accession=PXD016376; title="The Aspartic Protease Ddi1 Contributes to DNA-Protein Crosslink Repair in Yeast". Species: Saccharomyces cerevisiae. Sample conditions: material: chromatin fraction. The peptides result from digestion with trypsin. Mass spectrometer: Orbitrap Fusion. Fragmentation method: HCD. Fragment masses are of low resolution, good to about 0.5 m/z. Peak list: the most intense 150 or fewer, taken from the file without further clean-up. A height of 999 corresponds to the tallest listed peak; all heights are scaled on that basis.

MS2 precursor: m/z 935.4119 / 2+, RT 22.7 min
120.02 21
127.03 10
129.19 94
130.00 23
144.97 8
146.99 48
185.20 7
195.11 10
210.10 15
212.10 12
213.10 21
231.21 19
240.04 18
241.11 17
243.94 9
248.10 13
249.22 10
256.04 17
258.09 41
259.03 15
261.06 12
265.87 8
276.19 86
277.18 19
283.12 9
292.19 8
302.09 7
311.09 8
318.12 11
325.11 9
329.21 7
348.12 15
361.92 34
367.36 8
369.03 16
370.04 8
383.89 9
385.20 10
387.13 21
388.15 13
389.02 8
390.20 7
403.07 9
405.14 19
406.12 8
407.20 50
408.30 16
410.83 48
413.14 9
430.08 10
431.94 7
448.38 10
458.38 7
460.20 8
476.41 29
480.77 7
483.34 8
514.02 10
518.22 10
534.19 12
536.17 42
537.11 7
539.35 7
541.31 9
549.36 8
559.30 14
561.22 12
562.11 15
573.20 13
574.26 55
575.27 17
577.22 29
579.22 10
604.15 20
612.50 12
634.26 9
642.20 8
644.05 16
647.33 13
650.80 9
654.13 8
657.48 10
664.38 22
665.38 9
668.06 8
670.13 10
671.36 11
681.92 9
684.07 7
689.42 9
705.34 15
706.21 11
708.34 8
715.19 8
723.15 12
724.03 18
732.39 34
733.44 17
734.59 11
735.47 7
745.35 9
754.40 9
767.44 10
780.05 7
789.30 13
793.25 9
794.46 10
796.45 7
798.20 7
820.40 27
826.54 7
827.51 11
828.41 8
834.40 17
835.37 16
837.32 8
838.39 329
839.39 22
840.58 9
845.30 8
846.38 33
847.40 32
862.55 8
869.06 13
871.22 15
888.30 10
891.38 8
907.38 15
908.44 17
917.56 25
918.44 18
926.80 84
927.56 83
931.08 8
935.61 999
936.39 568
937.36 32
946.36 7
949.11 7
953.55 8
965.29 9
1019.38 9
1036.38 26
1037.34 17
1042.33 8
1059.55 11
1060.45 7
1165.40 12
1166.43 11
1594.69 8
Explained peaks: 146.99 = y1; 407.20 = y3; 536.17 = y4; 664.38 = y5; 793.25 = y6; 907.38 = y7; 1036.38 = y8; 1165.40 = y9; 405.14 = b3; 476.41 = b4; 577.22 = b5; 705.34 = b6; 834.40 = b7; 732.39 = b12(2+); 129.19 = y1-H2O; 518.22 = y4-H2O; 1019.38 = y8-NH3; 574.26 = y9-H2O(2+); 387.13 = b3-H2O; 559.30 = b5-H2O; 946.36 = b8-NH3; 1059.55 = b9-H2O; 248.10 = a2; 549.36 = a5; 276.19 = b2 or y2; 120.02 = imm(F); 408.30 = y3 13C; 537.11 = y4 13C; 665.38 = y5 13C; 1037.34 = y8 13C; 1166.43 = y9 13C
Proposed sequence: KFEATQEENEQEMEK
Chance of being right: 0.99
PTMs: none
Calculated monoisotopic mass: 1868.8098 Da
Share of listed intensity explained: 18%
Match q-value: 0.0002
Source protein: Tricalbin-3 (TCB3, Q03640)
Protein positions: 957-971
Species: Saccharomyces cerevisiae
Neutral mass: 1868.809 Da